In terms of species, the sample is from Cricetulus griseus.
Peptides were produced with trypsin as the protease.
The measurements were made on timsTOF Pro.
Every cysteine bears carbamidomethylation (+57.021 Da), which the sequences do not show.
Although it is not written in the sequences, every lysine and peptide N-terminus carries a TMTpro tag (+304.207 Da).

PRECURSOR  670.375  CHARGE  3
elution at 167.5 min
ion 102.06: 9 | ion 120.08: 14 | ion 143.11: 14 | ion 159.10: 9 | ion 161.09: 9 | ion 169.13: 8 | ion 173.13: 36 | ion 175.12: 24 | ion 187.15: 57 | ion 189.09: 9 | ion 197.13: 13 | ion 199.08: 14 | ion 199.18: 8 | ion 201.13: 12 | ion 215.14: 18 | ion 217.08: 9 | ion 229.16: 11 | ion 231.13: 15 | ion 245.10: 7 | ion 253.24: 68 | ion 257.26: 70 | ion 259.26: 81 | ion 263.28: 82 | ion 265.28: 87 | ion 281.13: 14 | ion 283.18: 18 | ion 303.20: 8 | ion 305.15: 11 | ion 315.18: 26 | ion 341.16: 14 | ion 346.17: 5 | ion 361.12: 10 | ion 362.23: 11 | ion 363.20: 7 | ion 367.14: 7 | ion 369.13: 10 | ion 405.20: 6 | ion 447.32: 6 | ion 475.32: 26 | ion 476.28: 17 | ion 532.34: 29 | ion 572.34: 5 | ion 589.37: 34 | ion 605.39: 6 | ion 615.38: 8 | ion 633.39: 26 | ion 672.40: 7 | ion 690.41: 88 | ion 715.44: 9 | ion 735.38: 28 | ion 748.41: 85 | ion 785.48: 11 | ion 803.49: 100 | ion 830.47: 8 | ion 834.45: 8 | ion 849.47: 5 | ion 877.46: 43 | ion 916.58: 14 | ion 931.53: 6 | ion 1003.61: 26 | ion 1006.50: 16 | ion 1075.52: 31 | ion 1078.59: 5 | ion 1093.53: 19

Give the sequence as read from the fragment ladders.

The precursor has m/z 670.375 and charge 3+, which gives a neutral mass of 2008.103 Da.

y series, C-terminal end first, starting from the mass of water plus a proton (19.018):
y1 175.12: +156.10 = R
y3 363.20: +188.08 = possibly G + M, or S + T
y4 476.28: +113.08 = L/I
y5 589.37: +113.09 = L/I
y6 690.41: +101.04 = T
y7 803.49: +113.08 = L/I
y8 916.58: +113.09 = L/I
y9 1003.61: +87.03 = S
The whole peptide (MH+) lies 1005.50 above the last y ion, matching a stretch that the mass alone does not identify

b series, N-terminal residue first, counted from a proton (1.007):
b1 362.23: +361.22 = G with the terminal +304.21
b2 475.32: +113.09 = L/I
b3 532.34: +57.02 = G
b4 633.39: +101.05 = T
b5 748.41: +115.02 = D
b6 877.46: +129.05 = E
b7 1006.50: +129.04 = E
b8 1093.53: +87.03 = S

So far the sequence reads GLGTDEESLLTLL<188.08>R, with masses in place of the unread parts. L = Leu or Ile.

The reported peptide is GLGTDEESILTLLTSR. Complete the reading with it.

188.08 = TS (calculated 188.080)
Total: 2008.101 Da calculated, 2008.103 Da from the precursor.

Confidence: 99%
Assignments: 175.12 is y1, 363.20 is y3, 476.28 is y4, 589.37 is y5, 690.41 is y6, 803.49 is y7, 916.58 is y8, 1003.61 is y9, 362.23 is b1, 475.32 is b2, 532.34 is b3, 633.39 is b4, 748.41 is b5, 877.46 is b6, 1006.50 is b7, 1093.53 is b8, 346.17 is y3-17, 572.34 is y5-17, 672.40 is y6-18, 785.48 is y7-18, 615.38 is b4-18, 1075.52 is b8-18, 447.32 is a2, 605.39 is a4, 187.15 is LT-28 internal, 197.13 is LT-18 internal, 215.14 is LT internal, 217.08 is TD internal
Probably mixed in: VSEDVVFTDINSILR (3+, m/z 671.04): 715.44 is y6, 735.38 is b4, 830.47 is y7, 834.45 is b5, 1078.59 is y9